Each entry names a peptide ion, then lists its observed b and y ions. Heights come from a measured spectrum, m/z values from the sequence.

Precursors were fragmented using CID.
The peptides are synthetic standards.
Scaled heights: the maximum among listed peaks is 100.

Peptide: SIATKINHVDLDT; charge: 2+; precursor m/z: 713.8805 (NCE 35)
- 654.351 : 100 b_12^2
- 613.822 : 37 y_11^2
- 614.387 : 37 b_6
- 699.331 : 16 y_6
- 964.557 : 11 b_9
- 596.838 : 10 b_11^2
- 926.458 : 9 y_8
- 578.304 : 9 y_10^2
- 670.364 : 7 y_12^2
- 373.208 : 7 b_4
- 865.489 : 6 b_8
- 813.374 : 6 y_7
- 1079.584 : 6 b_10
- 728.430 : 6 b_7
- 1226.638 : 6 y_11
- 1054.553 : 6 y_9
- 1155.600 : 5 y_10
- 562.272 : 4 y_5
- 501.303 : 4 b_5
- 527.780 : 3 y_9^2
- 482.782 : 3 b_9^2
- 272.160 : 3 b_3
- 463.203 : 2 y_4
- 348.177 : 2 y_3
- 1192.668 : 2 b_11
- 235.092 : 2 y_2
- 433.248 : 1 b_8^2
- 201.123 : 1 b_2
- 407.190 : 1 y_7^2
- 350.169 : 1 y_6^2
- 1307.695 : 1 b_12

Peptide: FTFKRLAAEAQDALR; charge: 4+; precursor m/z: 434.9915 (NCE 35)
- 421.900 : 100 b_11^3
- 474.267 : 63 y_4
- 568.317 : 49 b_10^2
- 460.242 : 35 b_12^3
- 689.859 : 23 b_12^2
- 288.203 : 23 y_2
- 483.921 : 20 b_13^3
- 359.240 : 18 y_3
- 532.798 : 16 b_9^2
- 379.213 : 11 b_10^3
- 632.346 : 10 b_11^2
- 175.119 : 5 y_1
- 301.666 : 5 y_5^2
- 237.637 : 5 y_4^2
- 355.534 : 5 b_9^3
- 725.378 : 2 b_13^2
- 602.326 : 2 y_5
- 401.706 : 1 y_7^2
- 468.277 : 1 b_8^2
- 180.124 : 1 y_3^2
- 249.123 : 1 b_2
- 530.630 : 1 y_14^3
- 227.467 : 1 b_5^3
- 337.185 : 1 y_6^2
- 529.285 : 1 y_10^2
- 397.240 : 1 b_6^2
- 496.948 : 1 y_13^3
- 607.336 : 1 y_11^2
- 405.226 : 1 y_11^3
- 312.520 : 1 b_8^3
- 673.363 : 1 y_6
- 144.605 : 1 y_2^2
- 340.698 : 1 b_5^2
- 265.162 : 1 b_6^3
- 864.509 : 1 b_7
- 671.383 : 1 y_12^2
- 447.925 : 1 y_12^3
- 793.472 : 1 b_6
- 935.546 : 1 b_8
- 795.442 : 1 y_14^2

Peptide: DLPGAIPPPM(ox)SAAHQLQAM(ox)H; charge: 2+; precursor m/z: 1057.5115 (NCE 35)
- 774.358 : 100 y_14^2
- 1547.709 : 58 y_14
- 943.456 : 27 y_18^2
- 999.998 : 13 y_19^2
- 567.314 : 7 b_6
- 1450.657 : 5 y_13
- 979.977 : 4 b_19^2
- 454.230 : 4 b_5
- 830.900 : 4 y_15^2
- 677.306 : 3 y_12^2
- 1353.604 : 2 y_12
- 725.832 : 2 y_13^2
- 664.366 : 2 b_7
- 880.409 : 2 y_7
- 951.447 : 2 y_8
- 743.350 : 2 y_6
- 1740.874 : 1 b_17
- 1022.484 : 1 y_9
- 1109.516 : 1 y_10
- 894.930 : 1 y_17^2
- 615.292 : 1 y_5
- 374.149 : 1 y_3
- 502.208 : 1 y_4
- 1660.793 : 1 y_15
- 1371.673 : 1 b_14
- 1499.731 : 1 b_15
- 1612.815 : 1 b_16
- 1811.911 : 1 b_18
- 1958.946 : 1 b_19
- 1788.852 : 1 y_17
- 906.459 : 1 b_18^2
- 1163.577 : 1 b_12
- 761.419 : 1 b_8
- 1005.507 : 1 b_10
- 1234.614 : 1 b_13
- 858.472 : 1 b_9
- 1092.539 : 1 b_11
- 383.193 : 1 b_4
- 1256.551 : 1 y_11
- 750.369 : 1 b_15^2
- 303.112 : 1 y_2
- 686.340 : 1 b_14^2
- 1885.905 : 1 y_18
- 628.779 : 1 y_11^2
- 555.261 : 1 y_10^2
- 1731.831 : 1 y_16
- 326.171 : 1 b_3

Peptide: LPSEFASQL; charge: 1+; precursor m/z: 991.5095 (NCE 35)
- 860.415 : 100 b_8
- 645.324 : 50 b_6
- 878.425 : 31 y_8
- 732.356 : 25 b_7
- 574.287 : 24 b_5
- 565.298 : 13 y_5
- 427.219 : 8 b_4
- 694.341 : 5 y_6
- 781.373 : 5 y_7
- 347.193 : 2 y_3
- 418.230 : 2 y_4
- 298.176 : 1 b_3

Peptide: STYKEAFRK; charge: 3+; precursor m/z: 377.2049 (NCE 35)
- 471.264 : 100 y_7^2
- 261.163 : 31 y_4^2
- 521.788 : 19 y_8^2
- 450.282 : 9 y_3
- 492.251 : 8 b_8^2
- 189.087 : 7 b_2
- 650.362 : 6 y_5
- 609.288 : 5 b_5
- 389.732 : 5 y_6^2
- 147.113 : 4 y_1
- 303.214 : 3 y_2
- 480.245 : 2 b_4
- 325.685 : 2 y_5^2
- 340.666 : 2 b_6^2
- 305.148 : 1 b_5^2
- 225.645 : 1 y_3^2
- 414.200 : 1 b_7^2
- 680.325 : 1 b_6
- 778.457 : 1 y_6
- 152.111 : 1 y_2^2
- 941.520 : 1 y_7
- 827.393 : 1 b_7

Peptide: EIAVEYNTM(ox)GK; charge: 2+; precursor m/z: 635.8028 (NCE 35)
- 858.366 : 100 y_7
- 729.324 : 48 y_6
- 1028.472 : 24 y_9
- 566.260 : 19 y_5
- 957.435 : 17 y_8
- 514.740 : 9 y_9^2
- 413.239 : 8 b_4
- 452.217 : 8 y_4
- 479.221 : 7 y_8^2
- 542.282 : 7 b_5
- 314.171 : 7 b_3
- 243.134 : 5 b_2
- 705.345 : 3 b_6
- 351.170 : 3 y_3
- 1067.471 : 2 b_9
- 204.134 : 2 y_2
- 819.388 : 2 b_7
- 429.687 : 2 y_7^2
- 920.436 : 1 b_8
- 571.282 : 1 y_10^2
- 1124.493 : 1 b_10
- 365.165 : 1 y_6^2
- 1141.556 : 1 y_10

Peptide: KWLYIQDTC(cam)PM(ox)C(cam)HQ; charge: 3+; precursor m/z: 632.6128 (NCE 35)
- 688.254 : 100 y_5
- 604.792 : 49 b_9^2
- 524.777 : 45 b_8^2
- 848.285 : 34 y_6
- 596.713 : 32 y_9^2
- 344.631 : 28 y_5^2
- 704.413 : 23 b_5
- 591.201 : 21 y_4
- 591.329 : 21 b_4
- 424.646 : 17 y_6^2
- 832.472 : 15 b_6
- 532.683 : 14 y_8^2
- 653.255 : 11 y_10^2
- 653.318 : 11 b_10^2
- 428.266 : 11 b_3
- 475.170 : 10 y_7^2
- 1048.546 : 8 b_8
- 1064.359 : 8 y_8
- 1208.577 : 8 b_9
- 734.786 : 7 y_11^2
- 947.499 : 7 b_7
- 444.166 : 6 y_3
- 949.332 : 6 y_7
- 416.739 : 5 b_6^2
- 726.836 : 4 b_11^2
- 474.253 : 4 b_7^2
- 806.852 : 4 b_12^2
- 791.328 : 4 y_12^2
- 284.135 : 2 y_2
- 352.710 : 2 b_5^2
- 315.182 : 2 b_2
- 1192.418 : 1 y_9
- 296.104 : 1 y_4^2
- 296.168 : 1 b_4^2
- 1452.665 : 1 b_11

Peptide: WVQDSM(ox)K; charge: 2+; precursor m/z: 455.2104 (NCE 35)
- 624.266 : 100 y_5
- 286.155 : 32 b_2
- 381.180 : 16 y_3
- 496.207 : 13 y_4
- 723.334 : 10 y_6
- 763.308 : 7 b_6
- 529.241 : 7 b_4
- 147.113 : 7 y_1
- 616.273 : 5 b_5
- 294.148 : 4 y_2
- 362.171 : 2 y_6^2

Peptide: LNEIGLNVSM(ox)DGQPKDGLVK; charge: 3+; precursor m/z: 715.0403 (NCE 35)
- 837.430 : 100 y_16^2
- 893.972 : 47 y_17^2
- 958.493 : 42 y_18^2
- 752.377 : 26 y_14^2
- 645.822 : 14 y_12^2
- 357.177 : 14 b_3
- 808.919 : 12 y_15^2
- 695.356 : 7 y_13^2
- 470.261 : 7 b_4
- 1015.515 : 5 y_19^2
- 471.274 : 5 y_9^2
- 228.134 : 5 b_2
- 949.470 : 4 b_18^2
- 640.366 : 3 b_6
- 756.461 : 2 y_7
- 853.478 : 2 b_8
- 602.306 : 2 y_11^2
- 378.734 : 2 y_7^2
- 416.287 : 2 y_4
- 941.541 : 2 y_9
- 527.282 : 2 b_5
- 1202.572 : 1 b_11
- 754.409 : 1 b_7
- 806.904 : 1 b_15^2
- 940.510 : 1 b_9
- 528.788 : 1 y_10^2
- 1203.604 : 1 y_11
- 531.314 : 1 y_5
- 864.417 : 1 b_16^2
- 659.409 : 1 y_6
- 359.265 : 1 y_3
- 1387.652 : 1 b_13
- 1259.594 : 1 b_12
- 246.181 : 1 y_2
- 1087.545 : 1 b_10
- 1056.568 : 1 y_10
- 1290.636 : 1 y_12
- 1389.704 : 1 y_13
- 1503.747 : 1 y_14
- 330.208 : 1 y_6^2
- 892.928 : 1 b_17^2
- 266.160 : 1 y_5^2

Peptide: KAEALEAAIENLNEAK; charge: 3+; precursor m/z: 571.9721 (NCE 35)
- 784.402 : 100 b_15^2
- 784.420 : 100 b_8
- 817.405 : 63 y_7
- 627.340 : 55 b_12^2
- 688.362 : 49 y_6
- 713.383 : 45 b_7
- 449.256 : 45 b_9^2
- 513.777 : 42 b_10^2
- 461.235 : 37 y_4
- 392.714 : 30 b_8^2
- 897.504 : 28 b_9
- 684.362 : 20 b_13^2
- 465.748 : 19 y_8^2
- 357.195 : 18 b_7^2
- 757.888 : 16 y_14^2
- 930.489 : 15 y_8
- 409.206 : 13 y_7^2
- 642.346 : 11 b_6
- 347.193 : 10 y_3
- 218.150 : 10 y_2
- 400.219 : 9 b_4
- 536.785 : 8 y_10^2
- 601.307 : 8 y_11^2
- 329.182 : 7 b_3
- 501.267 : 5 y_9^2
- 344.685 : 5 y_6^2
- 1026.547 : 4 b_10
- 657.849 : 3 y_12^2
- 793.407 : 2 y_15^2
- 200.139 : 1 b_2
- 1001.526 : 1 y_9
- 1140.589 : 1 b_11
- 693.367 : 1 y_13^2
- 321.676 : 1 b_6^2
- 231.121 : 1 y_4^2
- 1072.563 : 1 y_10
- 257.155 : 1 b_5^2
- 174.100 : 1 y_3^2
- 1253.674 : 1 b_12
- 574.320 : 1 y_5
- 1201.606 : 1 y_11
- 1367.717 : 1 b_13

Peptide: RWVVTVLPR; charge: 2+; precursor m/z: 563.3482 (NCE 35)
- 541.325 : 100 b_4
- 854.525 : 63 b_7
- 969.588 : 62 y_8
- 741.441 : 24 b_6
- 783.509 : 24 y_7
- 684.440 : 16 y_6
- 951.577 : 13 b_8
- 585.372 : 10 y_5
- 175.119 : 9 y_1
- 485.298 : 9 y_8^2
- 272.172 : 8 y_2
- 427.766 : 8 b_7^2
- 385.256 : 7 y_3
- 642.372 : 6 b_5
- 484.324 : 5 y_4
- 442.256 : 4 b_3
- 476.292 : 4 b_8^2
- 343.188 : 3 b_2
- 392.258 : 2 y_7^2
- 371.224 : 1 b_6^2
- 271.166 : 1 b_4^2
- 321.690 : 1 b_5^2
- 342.724 : 1 y_6^2
- 293.190 : 1 y_5^2